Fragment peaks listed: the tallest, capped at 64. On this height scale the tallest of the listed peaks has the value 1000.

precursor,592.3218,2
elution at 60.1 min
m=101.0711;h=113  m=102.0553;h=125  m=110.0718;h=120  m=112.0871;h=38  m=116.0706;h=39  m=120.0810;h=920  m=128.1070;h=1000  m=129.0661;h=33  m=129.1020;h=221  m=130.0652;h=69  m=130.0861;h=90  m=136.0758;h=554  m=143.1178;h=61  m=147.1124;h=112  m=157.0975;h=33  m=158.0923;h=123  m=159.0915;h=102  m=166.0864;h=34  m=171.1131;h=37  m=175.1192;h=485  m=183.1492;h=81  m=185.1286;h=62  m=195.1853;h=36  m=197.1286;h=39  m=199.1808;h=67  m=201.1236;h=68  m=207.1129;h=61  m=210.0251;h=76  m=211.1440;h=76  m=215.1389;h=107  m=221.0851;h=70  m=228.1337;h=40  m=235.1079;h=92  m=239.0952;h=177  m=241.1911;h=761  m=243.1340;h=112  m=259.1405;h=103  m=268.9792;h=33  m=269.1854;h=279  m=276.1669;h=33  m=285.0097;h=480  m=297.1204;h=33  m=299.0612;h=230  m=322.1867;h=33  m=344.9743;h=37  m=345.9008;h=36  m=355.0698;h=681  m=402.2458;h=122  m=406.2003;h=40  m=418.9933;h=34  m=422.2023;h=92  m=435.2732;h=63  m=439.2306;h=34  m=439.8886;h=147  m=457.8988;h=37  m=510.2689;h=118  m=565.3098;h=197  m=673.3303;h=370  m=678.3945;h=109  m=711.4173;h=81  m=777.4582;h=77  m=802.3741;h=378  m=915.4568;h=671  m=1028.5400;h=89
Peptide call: (+42.01)-LIIEYAYTR
ID confidence: almost certain
Modified residues: acetylation on the N-terminus
Formula: C56H86N12O16
Monoisotopic mass: 1182.6285 Da
Protein match: Kelch-like protein 10 (KLHL10, Q6JEL2)
Position in protein: 92-100
Taxon: Homo sapiens
Residues the ladder does not order: none
Assignments:
m=101.0711;h=113 [?]  m=102.0553;h=125 [imm. E]  m=110.0718;h=120 [?]  m=112.0871;h=38 [imm. R-NH3]  m=116.0706;h=39 [?]  m=120.0810;h=920 [?]  m=128.1070;h=1000 [a(1)+]  m=129.0661;h=33 [?]  m=129.1020;h=221 [?]  m=130.0652;h=69 [?]  m=130.0861;h=90 [?]  m=136.0758;h=554 [imm. Y]  m=143.1178;h=61 [?]  m=147.1124;h=112 [?]  m=157.0975;h=33 [?]  m=158.0923;h=123 [y(1)-NH3+]  m=159.0915;h=102 [?]  m=166.0864;h=34 [?]  m=171.1131;h=37 [?]  m=175.1192;h=485 [y(1)+]  m=183.1492;h=81 [?]  m=185.1286;h=62 [?]  m=195.1853;h=36 [?]  m=197.1286;h=39 [?]  m=199.1808;h=67 [?]  m=201.1236;h=68 [?]  m=207.1129;h=61 [int YA-CO]  m=210.0251;h=76 [?]  m=211.1440;h=76 [?]  m=215.1389;h=107 [int IE-CO]  m=221.0851;h=70 [?]  m=228.1337;h=40 [?]  m=235.1079;h=92 [int YA]  m=239.0952;h=177 [?]  m=241.1911;h=761 [a(2)+]  m=243.1340;h=112 [int IE]  m=259.1405;h=103 [y(2)-NH3+]  m=268.9792;h=33 [?]  m=269.1854;h=279 [b(2)+]  m=276.1669;h=33 [y(2)+]  m=285.0097;h=480 [?]  m=297.1204;h=33 [?]  m=299.0612;h=230 [?]  m=322.1867;h=33 [?]  m=344.9743;h=37 [?]  m=345.9008;h=36 [?]  m=355.0698;h=681 [?]  m=402.2458;h=122 [?]  m=406.2003;h=40 [int IEY]  m=418.9933;h=34 [?]  m=422.2023;h=92 [y(3)-NH3+]  m=435.2732;h=63 [?]  m=439.2306;h=34 [y(3)+]  m=439.8886;h=147 [?]  m=457.8988;h=37 [?]  m=510.2689;h=118 [y(4)+]  m=565.3098;h=197 [?]  m=673.3303;h=370 [y(5)+]  m=678.3945;h=109 [?]  m=711.4173;h=81 [?]  m=777.4582;h=77 [?]  m=802.3741;h=378 [y(6)+]  m=915.4568;h=671 [y(7)+]  m=1028.5400;h=89 [y(8)+]

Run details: The sample was taken from Homo sapiens. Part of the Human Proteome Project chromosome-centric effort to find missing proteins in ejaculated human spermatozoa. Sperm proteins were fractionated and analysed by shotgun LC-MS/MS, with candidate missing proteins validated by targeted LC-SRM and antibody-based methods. Sample conditions: material: ejaculated spermatozoa. Proteolytic enzyme: trypsin. Fragmentation was carried out by HCD.